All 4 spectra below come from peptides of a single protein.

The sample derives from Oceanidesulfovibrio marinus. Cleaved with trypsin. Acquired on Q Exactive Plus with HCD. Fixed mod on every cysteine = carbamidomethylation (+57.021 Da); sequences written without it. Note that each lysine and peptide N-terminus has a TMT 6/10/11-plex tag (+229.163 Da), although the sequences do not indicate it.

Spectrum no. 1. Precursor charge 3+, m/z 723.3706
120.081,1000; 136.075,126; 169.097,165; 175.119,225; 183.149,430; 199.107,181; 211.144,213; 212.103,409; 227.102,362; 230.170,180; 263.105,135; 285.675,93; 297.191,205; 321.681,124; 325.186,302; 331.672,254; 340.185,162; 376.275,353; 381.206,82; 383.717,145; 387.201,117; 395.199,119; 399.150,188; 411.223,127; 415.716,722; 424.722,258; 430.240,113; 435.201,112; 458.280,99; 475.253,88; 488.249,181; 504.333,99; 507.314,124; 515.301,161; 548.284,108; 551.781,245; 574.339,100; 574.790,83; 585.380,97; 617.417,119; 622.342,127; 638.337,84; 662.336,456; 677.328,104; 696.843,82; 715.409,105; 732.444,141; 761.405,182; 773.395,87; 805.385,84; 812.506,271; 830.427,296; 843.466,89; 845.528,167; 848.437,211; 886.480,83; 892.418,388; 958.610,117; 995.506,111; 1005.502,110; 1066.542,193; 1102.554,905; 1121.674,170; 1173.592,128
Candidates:
1) LDGM[+15.9949]VSFAPLSQEIMER [confident, 99%]
Fragment annotation:
* 120.08 = imm. F
* 175.12 = y_1
* 230.17 = cleaved tag
* 435.20 = y_3
* 458.28 = b_2
* 515.30 = b_3
* 548.28 = y_4
* 551.78 = y_9^2+
* 662.34 = b_4
* 677.33 = y_5
* 761.41 = b_5
* 805.39 = y_6
* 830.43 = b_6-H2O
* 848.44 = b_6
* 892.42 = y_7
* 995.51 = b_7
* 1005.50 = y_8
* 1066.54 = b_8
* 1102.55 = y_9
* 1173.59 = y_10
Likely interfering peptide: ILEINPAFAQQTALSPAR/3 at m/z 723.75, with y_4 430.24, b_3 585.38, y_7 715.41, b_5 812.51, y_8 843.47

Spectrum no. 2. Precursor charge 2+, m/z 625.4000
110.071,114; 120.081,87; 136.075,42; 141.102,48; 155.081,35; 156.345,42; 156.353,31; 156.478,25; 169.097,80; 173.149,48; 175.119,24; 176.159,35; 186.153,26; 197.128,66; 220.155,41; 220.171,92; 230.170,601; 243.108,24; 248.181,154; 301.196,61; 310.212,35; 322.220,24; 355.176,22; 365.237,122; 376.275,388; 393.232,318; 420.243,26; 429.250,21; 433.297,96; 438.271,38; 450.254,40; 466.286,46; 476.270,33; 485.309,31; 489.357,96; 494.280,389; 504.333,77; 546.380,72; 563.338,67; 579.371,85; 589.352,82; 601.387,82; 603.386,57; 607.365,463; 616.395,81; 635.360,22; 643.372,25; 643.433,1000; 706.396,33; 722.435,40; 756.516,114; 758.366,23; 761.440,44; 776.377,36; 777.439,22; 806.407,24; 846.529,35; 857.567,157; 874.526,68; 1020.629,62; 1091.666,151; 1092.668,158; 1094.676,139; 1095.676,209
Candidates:
1) YTLPGIK [confident, 99%]
Fragment annotation:
* 136.08 = imm. Y
* 155.08 = internal PG
* 230.17 = cleaved tag
* 322.22 = y_4^2+
* 365.24 = a_1
* 376.28 = y_1
* 393.23 = b_1
* 466.29 = a_2
* 476.27 = b_2-H2O
* 489.36 = y_2
* 494.28 = b_2
* 546.38 = y_3
* 579.37 = a_3
* 589.35 = b_3-H2O
* 607.37 = b_3
* 616.40 = precursor-H2O^2+
* 643.43 = y_4
* 756.52 = y_5
* 761.44 = b_5
* 846.53 = a_6
* 857.57 = y_6
* 874.53 = b_6

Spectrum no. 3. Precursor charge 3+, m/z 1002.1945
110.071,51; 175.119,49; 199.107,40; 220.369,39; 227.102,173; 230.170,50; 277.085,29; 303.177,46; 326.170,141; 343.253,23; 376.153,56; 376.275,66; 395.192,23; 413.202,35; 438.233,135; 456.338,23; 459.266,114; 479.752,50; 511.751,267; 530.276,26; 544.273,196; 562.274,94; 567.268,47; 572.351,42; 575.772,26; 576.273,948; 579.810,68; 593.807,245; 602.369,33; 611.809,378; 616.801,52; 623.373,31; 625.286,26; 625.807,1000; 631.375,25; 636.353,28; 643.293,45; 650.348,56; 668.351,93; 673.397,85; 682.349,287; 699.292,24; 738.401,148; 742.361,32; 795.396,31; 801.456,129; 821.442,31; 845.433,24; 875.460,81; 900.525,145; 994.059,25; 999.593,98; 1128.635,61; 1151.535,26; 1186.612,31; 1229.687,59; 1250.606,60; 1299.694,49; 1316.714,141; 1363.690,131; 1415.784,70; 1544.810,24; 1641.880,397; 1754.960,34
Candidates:
1) FFVDHM[+15.9949]EVIPEVSTEVVQTLGVQR [confident, 99%]
Fragment annotation:
* 110.07 = imm. H
* 175.12 = y_1
* 199.11 = internal PE-CO
* 227.10 = internal PE
* 230.17 = cleaved tag
* 277.09 = internal M[+15.9949]E
* 303.18 = y_2
* 326.17 = internal PEV
* 376.15 = internal M[+15.9949]EV
* 413.20 = internal PEVS
* 438.23 = b_5^2+
* 459.27 = y_4
* 511.75 = b_6^2+
* 567.27 = b_7-H2O^2+
* 572.35 = y_5
* 576.27 = b_7^2+
* 616.80 = b_8-H2O^2+
* 623.37 = b_3
* 625.81 = b_8^2+
* 643.29 = internal PEVSTE
* 650.35 = y_12-NH3^2+
* 673.40 = y_6
* 682.35 = b_9^2+
* 738.40 = b_4
* 795.40 = b_11^2+
* 801.46 = y_7
* 821.44 = y_15^2+
* 875.46 = b_5
* 900.53 = y_8
* 999.59 = y_9
* 1128.64 = y_10
* 1151.54 = b_7
* 1186.61 = b_8-CH4SO
* 1229.69 = y_11
* 1250.61 = b_8
* 1299.69 = y_12-NH3
* 1316.71 = y_12
* 1363.69 = b_9
* 1415.78 = y_13
* 1641.88 = y_15
* 1754.96 = y_16

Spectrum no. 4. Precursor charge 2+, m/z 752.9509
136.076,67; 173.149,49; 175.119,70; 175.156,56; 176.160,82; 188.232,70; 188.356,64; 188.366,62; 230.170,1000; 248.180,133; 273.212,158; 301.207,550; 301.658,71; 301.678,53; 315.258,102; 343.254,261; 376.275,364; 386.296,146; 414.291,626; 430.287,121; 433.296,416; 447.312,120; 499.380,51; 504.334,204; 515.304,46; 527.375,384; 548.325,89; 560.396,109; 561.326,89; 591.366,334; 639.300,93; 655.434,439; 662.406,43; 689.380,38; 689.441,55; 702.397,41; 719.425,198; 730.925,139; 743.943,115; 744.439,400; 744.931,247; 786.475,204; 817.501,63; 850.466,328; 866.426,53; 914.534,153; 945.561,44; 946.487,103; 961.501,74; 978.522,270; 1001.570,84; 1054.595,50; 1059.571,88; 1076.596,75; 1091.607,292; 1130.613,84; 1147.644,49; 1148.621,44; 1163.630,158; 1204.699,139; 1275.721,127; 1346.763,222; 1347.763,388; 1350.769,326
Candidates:
1) AILQMQSAGK [confident, 99%]
Fragment annotation:
* 230.17 = cleaved tag
* 273.21 = a_1
* 301.21 = b_1
* 376.28 = y_1
* 386.30 = a_2
* 414.29 = b_2
* 433.30 = y_2
* 499.38 = a_3
* 504.33 = y_3
* 527.38 = b_3
* 591.37 = y_4
* 655.43 = b_4
* 702.40 = y_5-NH3
* 719.43 = y_5
* 743.94 = precursor-H2O^2+
* 744.44 = precursor-NH3^2+
* 786.48 = b_5
* 850.47 = y_6
* 914.53 = b_6
* 961.50 = y_7-NH3
* 978.52 = y_7
* 1001.57 = b_7
* 1054.60 = b_8-H2O
* 1091.61 = y_8
* 1204.70 = y_9

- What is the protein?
  ATP-dependent Clp protease ATP-binding subunit ClpA (clpA, A0A6P1ZJ79).

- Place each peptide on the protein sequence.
  FFVDHMEVIPEVSTEVVQTLGVQR (61-84), AILQMQSAGK (89-98), YTLPGIK (374-380), LDGMVSFAPLSQEIMER (646-662).

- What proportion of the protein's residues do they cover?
  The coverage comes to 58 of 778 residues, or 7%.